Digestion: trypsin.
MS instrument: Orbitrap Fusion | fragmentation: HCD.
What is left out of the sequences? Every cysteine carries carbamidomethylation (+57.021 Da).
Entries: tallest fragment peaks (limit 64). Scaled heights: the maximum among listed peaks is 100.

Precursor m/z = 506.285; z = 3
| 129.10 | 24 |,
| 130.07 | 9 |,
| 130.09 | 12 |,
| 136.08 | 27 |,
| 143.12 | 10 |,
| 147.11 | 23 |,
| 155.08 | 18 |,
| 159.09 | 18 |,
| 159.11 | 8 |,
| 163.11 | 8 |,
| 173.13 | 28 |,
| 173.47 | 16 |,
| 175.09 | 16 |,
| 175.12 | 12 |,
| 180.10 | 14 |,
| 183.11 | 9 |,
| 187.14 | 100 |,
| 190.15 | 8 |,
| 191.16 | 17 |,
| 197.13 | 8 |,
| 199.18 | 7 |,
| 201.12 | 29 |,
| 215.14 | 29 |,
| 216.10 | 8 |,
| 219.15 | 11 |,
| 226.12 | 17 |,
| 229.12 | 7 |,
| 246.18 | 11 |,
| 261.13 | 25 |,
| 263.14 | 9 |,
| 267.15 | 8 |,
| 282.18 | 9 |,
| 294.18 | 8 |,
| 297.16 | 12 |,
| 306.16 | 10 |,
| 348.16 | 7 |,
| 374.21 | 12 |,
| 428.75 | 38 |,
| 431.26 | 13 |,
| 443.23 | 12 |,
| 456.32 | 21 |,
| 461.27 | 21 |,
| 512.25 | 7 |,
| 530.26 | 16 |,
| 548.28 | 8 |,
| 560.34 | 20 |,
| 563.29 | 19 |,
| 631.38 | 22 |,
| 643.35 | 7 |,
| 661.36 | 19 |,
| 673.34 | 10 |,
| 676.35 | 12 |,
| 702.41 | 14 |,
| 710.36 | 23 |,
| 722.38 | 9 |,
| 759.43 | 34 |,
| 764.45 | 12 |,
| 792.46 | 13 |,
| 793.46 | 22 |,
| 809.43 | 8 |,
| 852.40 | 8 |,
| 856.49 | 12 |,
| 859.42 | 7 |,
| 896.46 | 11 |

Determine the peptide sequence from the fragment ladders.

At charge 3+, a precursor m/z of 506.285 gives a neutral mass of 1515.833 Da.

Beginning at water plus a proton (19.018), read the y ions from the C-terminus:
y1 147.11: +128.09 = K
y2 246.18: +99.07 = V
y4 461.27: +215.09 = a mass that would fit N + T, or Q + S
y5 560.34: +99.07 = V
y6 631.38: +71.04 = A
y7 702.41: +71.03 = A
y8 759.43: +57.02 = G
y9 856.49: +97.06 = P
MH+ minus the last y ion: 660.35 = an open gap

In the b series, reading runs from the N-terminus and begins at a proton (1.007):
b2 261.13: +260.12 = a mass that would fit L/I + M(+15.99), or P + Y
b3 374.21: +113.08 = L/I
b5 548.28: +174.07 = maybe S + S
b6 661.36: +113.08 = L/I

Sequence with mass gaps: <gap 260.12>L<gap 174.07>LPGAAV<gap 215.09>VK. Leu and Ile weigh the same, so both are written L.

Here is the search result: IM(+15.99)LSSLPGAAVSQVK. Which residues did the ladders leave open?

IM(+15.99) accounts for the 260.12 gap (calc. 260.119).
SS accounts for the 174.07 gap (calc. 174.064).
SQ accounts for the 215.09 gap (calc. 215.091).
Peptide mass: 1515.833 Da (calculated).

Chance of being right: 99%
Fragment ions: 147.11 = y1+; 246.18 = y2+; 461.27 = y4+; 560.34 = y5+; 631.38 = y6+; 702.41 = y7+; 759.43 = y8+; 856.49 = y9+; 428.75 = y9++; 261.13 = b2+; 374.21 = b3+; 548.28 = b5+; 661.36 = b6+; 129.10 = y1-H2O+; 130.09 = y1-NH3+; 197.13 = b2-CH4SO+; 443.23 = b4-H2O+; 530.26 = b5-H2O+; 643.35 = b6-H2O+; 226.12 = PGA internal; 297.16 = PGAA internal; 348.16 = M(+15.99)LS internal